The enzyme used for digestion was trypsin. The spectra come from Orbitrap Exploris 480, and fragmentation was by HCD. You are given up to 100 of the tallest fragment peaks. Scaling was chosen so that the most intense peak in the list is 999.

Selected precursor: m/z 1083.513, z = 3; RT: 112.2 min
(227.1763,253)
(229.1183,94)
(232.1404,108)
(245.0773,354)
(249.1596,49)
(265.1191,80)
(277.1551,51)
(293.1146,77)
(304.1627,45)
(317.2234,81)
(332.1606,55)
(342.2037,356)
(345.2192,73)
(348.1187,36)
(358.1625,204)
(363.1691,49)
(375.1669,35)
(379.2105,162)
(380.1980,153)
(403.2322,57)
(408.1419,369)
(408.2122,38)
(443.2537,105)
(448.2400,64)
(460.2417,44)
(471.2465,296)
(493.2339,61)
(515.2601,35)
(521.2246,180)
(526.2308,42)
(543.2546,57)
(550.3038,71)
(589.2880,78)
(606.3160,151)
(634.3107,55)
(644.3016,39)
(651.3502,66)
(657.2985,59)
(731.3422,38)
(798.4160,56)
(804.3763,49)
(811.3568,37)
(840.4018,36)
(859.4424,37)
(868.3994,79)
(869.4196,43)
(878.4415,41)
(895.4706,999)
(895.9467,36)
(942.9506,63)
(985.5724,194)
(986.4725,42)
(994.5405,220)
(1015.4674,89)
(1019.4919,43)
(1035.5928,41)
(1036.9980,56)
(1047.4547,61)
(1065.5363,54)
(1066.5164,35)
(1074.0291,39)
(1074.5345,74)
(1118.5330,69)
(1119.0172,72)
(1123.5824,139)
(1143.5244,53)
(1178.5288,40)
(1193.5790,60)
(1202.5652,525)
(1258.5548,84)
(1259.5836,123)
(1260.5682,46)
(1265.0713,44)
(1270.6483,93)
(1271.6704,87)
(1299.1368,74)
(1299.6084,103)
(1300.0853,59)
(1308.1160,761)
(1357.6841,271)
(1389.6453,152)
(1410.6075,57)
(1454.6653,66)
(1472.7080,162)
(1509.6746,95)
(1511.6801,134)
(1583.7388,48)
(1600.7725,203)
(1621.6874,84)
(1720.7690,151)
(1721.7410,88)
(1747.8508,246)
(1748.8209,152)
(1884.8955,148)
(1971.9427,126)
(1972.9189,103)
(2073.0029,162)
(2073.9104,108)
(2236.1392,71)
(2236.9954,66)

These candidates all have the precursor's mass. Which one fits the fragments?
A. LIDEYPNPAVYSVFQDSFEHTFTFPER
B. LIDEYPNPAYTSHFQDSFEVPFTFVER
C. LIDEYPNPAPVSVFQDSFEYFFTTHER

LIDEYPNPAYTSHFQDSFEVPFTFVER, listed as B. Matching the b and y ions to the spectrum gives 11 for A, 31 for B and 11 for C.

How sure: 99%
Fragment assignments: b2 = 227.1763, internal ID = 229.1183, internal DE = 245.0773, internal YT = 265.1191, internal EY = 293.1146, y2 = 304.1627, internal PAY = 332.1606, b3 = 342.2037, internal IDE = 358.1625, internal YPN = 375.1669, y3 = 403.2322, internal DEY = 408.1419, a4 = 443.2537, y7²⁺ = 448.2400, b4 = 471.2465, internal IDEY = 521.2246, internal PNPAY = 543.2546, y4 = 550.3038, a5 = 606.3160, b5 = 634.3107, internal PNPAYT = 644.3016, y5 = 651.3502, internal PAYTSH = 657.2985, y6 = 798.4160, y7-NH3 = 878.4415, y7 = 895.4706, y15²⁺ = 942.9506, y16²⁺ = 986.4725, y8 = 994.5405, y17²⁺ = 1036.9980, y18²⁺ = 1118.5330, y9 = 1123.5824, y20-H2O²⁺ = 1193.5790, y20²⁺ = 1202.5652, y21²⁺ = 1259.5836, b11-NH3 = 1260.5682, y10 = 1270.6483, b22²⁺ = 1299.6084, y22²⁺ = 1308.1160, y11 = 1357.6841, y23²⁺ = 1389.6453, y12 = 1472.7080, y25²⁺ = 1511.6801, y13-NH3 = 1583.7388, y13 = 1600.7725, y14 = 1747.8508, y15 = 1884.8955, y16 = 1971.9427, y17 = 2073.0029, b19-H2O = 2236.9954